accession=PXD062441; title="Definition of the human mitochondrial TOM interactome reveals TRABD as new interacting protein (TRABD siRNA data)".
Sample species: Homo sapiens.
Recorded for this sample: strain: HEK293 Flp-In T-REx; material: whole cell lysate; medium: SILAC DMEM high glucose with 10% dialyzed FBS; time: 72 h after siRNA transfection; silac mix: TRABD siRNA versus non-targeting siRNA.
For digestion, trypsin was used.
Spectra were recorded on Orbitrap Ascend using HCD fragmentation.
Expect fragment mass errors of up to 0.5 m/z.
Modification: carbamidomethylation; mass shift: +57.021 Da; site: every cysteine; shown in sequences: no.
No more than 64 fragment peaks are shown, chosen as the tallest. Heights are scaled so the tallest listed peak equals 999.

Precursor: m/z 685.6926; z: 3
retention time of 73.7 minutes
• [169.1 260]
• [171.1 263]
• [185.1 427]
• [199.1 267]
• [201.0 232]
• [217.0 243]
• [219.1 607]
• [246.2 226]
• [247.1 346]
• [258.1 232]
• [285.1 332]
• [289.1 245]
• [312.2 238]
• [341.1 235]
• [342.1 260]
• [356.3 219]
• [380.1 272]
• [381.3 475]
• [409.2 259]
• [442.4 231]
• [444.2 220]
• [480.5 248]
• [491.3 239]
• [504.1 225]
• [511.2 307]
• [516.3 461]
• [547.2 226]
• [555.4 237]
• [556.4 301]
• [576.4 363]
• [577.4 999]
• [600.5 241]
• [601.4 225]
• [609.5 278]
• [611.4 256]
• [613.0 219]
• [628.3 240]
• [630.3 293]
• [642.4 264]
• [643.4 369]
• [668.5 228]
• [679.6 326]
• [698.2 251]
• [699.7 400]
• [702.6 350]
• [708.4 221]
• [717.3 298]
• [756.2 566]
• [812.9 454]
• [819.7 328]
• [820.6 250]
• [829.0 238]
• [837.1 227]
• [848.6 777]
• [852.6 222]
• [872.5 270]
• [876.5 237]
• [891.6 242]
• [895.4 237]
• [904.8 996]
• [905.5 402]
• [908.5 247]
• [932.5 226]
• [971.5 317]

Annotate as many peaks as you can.
185.1 y1 | 219.1 a2 | 247.1 b2 | 342.1 y8+++ or b3-H2O | 480.5 y3 | 577.4 y4 | 642.4 y10++ | 699.7 y11++ | 756.2 y12++ | 812.9 y13++ | 848.6 y14++ | 904.8 y15++ | 908.5 y7

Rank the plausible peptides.
FVLALLDLFDSEDPR(+10.01)ER(+10.01), confident, 99%

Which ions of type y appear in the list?
y1, y3, y4, y7, y10, y11, y12, y13, y14 and y15.

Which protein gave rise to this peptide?
Serine/threonine-protein phosphatase 2A 56 kDa regulatory subunit delta isoform (PPP2R5D, Q14738), residues 239 to 255.

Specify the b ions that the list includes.
b2.